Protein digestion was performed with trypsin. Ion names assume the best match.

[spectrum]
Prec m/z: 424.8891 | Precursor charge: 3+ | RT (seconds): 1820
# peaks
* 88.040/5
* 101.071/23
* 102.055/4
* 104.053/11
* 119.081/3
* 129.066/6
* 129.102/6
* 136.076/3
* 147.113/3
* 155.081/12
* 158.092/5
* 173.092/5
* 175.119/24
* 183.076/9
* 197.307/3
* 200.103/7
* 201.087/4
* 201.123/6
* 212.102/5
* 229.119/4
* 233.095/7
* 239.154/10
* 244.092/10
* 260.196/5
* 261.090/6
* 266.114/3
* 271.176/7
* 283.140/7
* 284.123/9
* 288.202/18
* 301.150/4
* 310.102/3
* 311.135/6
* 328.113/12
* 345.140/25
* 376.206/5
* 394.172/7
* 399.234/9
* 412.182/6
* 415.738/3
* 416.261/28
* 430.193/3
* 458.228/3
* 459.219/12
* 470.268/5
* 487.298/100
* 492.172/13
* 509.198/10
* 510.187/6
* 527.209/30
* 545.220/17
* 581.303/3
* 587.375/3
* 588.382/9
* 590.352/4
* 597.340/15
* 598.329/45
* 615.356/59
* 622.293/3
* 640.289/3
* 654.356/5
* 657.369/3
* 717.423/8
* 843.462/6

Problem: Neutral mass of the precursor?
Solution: Applying (m/z − 1.00728) × 3 yields 1271.645 Da.

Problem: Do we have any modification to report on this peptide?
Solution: No, none to report.

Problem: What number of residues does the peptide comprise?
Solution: Length: 11 residues.

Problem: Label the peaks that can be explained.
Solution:
ion	m/z
y1 +R	175.119
y2 +L	288.202
y3 +Q	416.261
y4 +A	487.298
y5 +Q	615.356
y7 +DL	843.462
b2 +EA	201.087
b4 +TQ	430.193
b5 +D	545.220
y1-NH3	158.092
y2-NH3	271.176
y3-NH3	399.234
y4-NH3	470.268
y5-NH3	598.329
b2-H2O	183.076
b3-H2O	284.123
b4-H2O	412.182
b5-H2O	527.209
b6-H2O	640.289
a1	102.055
a2	173.092
int QA	200.103
int DL-CO	201.123
int DL	229.119
int QD	244.092
int ATQ-H2O	283.140
int ATQ	301.150
int TQD	345.140
int TQDL	458.228
immonium D	88.040
immonium Q	101.071

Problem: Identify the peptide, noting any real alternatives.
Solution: EATQDLQAQLR
Conf.: 0.99

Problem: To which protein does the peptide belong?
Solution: V-type proton ATPase catalytic subunit A (SMACR_07533, A0A8S8ZUJ3), residues 785 to 795.